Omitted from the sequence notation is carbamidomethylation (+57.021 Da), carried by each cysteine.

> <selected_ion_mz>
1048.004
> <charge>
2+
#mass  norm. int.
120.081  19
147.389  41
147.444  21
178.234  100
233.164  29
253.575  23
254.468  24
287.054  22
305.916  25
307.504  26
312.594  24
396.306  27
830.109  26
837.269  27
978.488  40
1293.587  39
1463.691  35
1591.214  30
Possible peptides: {"FINEQGLDEAGIDQDGVFK": "uncertain"}
What each peak is: 978.488 y9 | 1293.587 y12 | 1463.691 y14 | 233.164 a2 | 120.081 immonium F

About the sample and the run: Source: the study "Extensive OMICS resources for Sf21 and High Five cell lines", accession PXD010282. Species listed for the study: Spodoptera frugiperda and Trichoplusia ni. Recorded for this sample: strain: High Five; material: cells; extract: tryptic peptides, high pH reversed-phase prefractionated; method: MaxQuant Andromeda peak list, HCD FTMS. Cleavage enzyme: trypsin. Multiply charged fragments may be listed at their singly charged m/z, since the data were charge-deconvoluted.